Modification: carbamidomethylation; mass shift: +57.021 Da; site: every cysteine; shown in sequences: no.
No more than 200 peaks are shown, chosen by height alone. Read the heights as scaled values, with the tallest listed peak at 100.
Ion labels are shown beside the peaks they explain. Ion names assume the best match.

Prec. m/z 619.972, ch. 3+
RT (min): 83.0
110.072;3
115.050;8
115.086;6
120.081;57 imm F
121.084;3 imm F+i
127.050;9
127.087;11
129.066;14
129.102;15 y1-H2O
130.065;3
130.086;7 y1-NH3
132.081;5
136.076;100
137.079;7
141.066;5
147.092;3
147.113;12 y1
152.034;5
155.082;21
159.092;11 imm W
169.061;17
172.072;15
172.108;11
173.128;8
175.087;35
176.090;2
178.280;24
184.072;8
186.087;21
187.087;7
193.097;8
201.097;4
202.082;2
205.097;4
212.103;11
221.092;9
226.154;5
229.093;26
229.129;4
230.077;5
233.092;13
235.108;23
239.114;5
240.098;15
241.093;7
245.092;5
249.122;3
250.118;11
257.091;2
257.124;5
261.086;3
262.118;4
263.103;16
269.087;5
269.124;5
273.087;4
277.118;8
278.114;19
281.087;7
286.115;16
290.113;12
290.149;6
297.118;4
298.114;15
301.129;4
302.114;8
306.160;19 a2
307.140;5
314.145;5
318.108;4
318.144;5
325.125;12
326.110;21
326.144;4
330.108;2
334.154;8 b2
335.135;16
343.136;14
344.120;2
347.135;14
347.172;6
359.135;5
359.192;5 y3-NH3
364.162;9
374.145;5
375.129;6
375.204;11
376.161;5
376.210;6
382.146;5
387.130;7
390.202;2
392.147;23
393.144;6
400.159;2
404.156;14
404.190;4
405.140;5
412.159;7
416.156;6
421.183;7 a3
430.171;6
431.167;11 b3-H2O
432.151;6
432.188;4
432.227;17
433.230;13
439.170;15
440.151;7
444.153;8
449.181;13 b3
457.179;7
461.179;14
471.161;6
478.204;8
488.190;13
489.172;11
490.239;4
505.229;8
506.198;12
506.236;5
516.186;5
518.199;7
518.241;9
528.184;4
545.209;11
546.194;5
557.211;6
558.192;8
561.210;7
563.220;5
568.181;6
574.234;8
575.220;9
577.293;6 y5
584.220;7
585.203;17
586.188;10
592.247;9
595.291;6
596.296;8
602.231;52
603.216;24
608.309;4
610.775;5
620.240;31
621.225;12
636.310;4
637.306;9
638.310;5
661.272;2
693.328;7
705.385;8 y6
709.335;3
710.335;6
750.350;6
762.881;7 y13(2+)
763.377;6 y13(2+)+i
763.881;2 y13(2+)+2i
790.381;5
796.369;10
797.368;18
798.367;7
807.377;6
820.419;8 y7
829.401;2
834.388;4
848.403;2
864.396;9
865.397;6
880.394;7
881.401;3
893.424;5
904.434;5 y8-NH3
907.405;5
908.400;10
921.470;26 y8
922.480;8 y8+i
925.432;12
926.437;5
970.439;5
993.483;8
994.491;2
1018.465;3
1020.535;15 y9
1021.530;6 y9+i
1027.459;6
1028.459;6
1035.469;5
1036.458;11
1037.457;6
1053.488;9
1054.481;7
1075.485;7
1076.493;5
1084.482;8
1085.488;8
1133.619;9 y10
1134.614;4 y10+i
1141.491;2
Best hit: FWDFELVTDKNSTQK
Reliability: confident, 99%
Modifications: none; Intensity explained: 15%; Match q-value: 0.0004; Protein: WD repeat-containing protein 3 (Wdr3, Q8BHB4); Observed mass: 1856.894 Da; Residues the ladder does not order: F1-W2, F4-E5, N11-Q14
Likely also present: HYEMQQQQFQHLFQDWER, charge 4, m/z 620.28; its peaks: 301.13 -> b2; 430.17 -> b3; 490.24 -> y3; 561.21 -> b4; 880.39 -> y6; 993.48 -> y7

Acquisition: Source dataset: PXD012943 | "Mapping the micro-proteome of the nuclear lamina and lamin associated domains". The sample was taken from Mus musculus. Digestion protease: trypsin. Which instrument and fragmentation? LTQ Orbitrap and HCD.